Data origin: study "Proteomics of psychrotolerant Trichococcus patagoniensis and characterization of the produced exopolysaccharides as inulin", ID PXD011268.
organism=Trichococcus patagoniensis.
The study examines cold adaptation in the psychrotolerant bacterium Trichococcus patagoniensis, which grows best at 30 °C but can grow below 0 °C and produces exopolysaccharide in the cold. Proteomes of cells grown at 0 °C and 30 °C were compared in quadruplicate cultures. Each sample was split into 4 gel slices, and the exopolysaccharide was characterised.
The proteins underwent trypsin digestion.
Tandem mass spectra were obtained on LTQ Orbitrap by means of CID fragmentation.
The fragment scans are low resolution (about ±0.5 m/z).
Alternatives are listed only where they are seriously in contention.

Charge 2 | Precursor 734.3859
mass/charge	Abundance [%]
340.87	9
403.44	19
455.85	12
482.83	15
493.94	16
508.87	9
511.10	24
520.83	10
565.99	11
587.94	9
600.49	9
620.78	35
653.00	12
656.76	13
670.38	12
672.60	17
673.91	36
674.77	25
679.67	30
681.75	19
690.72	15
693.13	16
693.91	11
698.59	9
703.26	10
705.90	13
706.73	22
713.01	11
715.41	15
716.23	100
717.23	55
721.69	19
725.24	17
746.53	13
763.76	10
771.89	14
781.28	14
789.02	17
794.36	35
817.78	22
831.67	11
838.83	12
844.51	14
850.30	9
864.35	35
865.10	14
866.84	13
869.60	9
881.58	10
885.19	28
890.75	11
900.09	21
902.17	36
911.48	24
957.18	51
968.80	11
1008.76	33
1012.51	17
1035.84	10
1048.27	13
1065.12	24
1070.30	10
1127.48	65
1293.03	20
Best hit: NLLGLYDIYNNR [99%]
PTMs: none; Elemental formula: C66H102N18O20; Precursor error: +3.7 ppm; Protein match: Peptide chain release factor 3 (prfC, A0A2T5IQZ9); Location: 177-188
Identified fragments: y4 at 565.99; y6 at 794.36; y7 at 957.18; y8 at 1070.30; y9 at 1127.48; y10²⁺ at 620.78; b5 at 511.10; b8 at 902.17; precursor-H2O²⁺ at 725.24